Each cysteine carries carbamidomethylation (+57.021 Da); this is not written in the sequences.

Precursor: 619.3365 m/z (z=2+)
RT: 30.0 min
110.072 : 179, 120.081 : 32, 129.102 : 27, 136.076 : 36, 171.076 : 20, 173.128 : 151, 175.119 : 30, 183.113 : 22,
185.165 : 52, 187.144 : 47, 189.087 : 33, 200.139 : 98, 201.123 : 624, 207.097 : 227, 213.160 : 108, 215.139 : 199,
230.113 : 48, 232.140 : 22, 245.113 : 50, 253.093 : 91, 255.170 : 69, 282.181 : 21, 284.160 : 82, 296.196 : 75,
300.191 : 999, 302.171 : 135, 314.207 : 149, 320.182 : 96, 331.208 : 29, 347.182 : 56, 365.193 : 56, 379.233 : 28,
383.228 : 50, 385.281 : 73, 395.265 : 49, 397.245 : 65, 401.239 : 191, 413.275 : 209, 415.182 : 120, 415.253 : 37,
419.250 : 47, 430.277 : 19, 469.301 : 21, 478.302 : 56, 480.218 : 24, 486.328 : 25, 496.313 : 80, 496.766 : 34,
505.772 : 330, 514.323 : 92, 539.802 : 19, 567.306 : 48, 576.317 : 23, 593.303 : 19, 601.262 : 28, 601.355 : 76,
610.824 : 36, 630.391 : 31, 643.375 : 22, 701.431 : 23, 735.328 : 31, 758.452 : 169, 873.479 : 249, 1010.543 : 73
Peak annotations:
ion	m/z
y1 +R	175.12
y2 +G	232.14
y3 +V	331.21
y4 +V	430.28
y6 +TV	630.39
y7 +A	701.43
y8 +G	758.45
y9 +D	873.48
y10 +H	1010.54
y10^2	505.77
b3 +NLH	365.19
b4 +D	480.22
y10-H2O^2	496.77
b3-H2O	347.18
a2	200.14
prec-NH3^2	610.82
internal GAT	230.11
internal TVV-H2O	282.18
internal TVV	300.19
imm(H)	110.07
Candidate: NLHDGATVVVGR (very high, 99%)
Molecular formula: C52H88N18O17
Monoisotopic mass: 1236.6575 Da
Error: +0.8 ppm
Share of listed intensity explained: 40%
Backbone bonds with an ion: 9 of 11
From protein: Aspartate-semialdehyde dehydrogenase (A0A0F7SNT6)
Protein positions: 319-330
Neutral mass: 1236.658 Da
Stretches of unproven order: N1-L2, T7-V8

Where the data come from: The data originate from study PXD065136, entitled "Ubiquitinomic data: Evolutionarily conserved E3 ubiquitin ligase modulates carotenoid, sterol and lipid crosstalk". Origin (species): Phaffia rhodozyma. Sample conditions: strain: CBS 6938; material: cells; time: 12 h culture; extract: K-ε-GG ubiquitin remnant peptide enrichment. Peptides were generated by digestion with trypsin. Fragmentation was carried out by HCD, with Q Exactive HF-X as the instrument.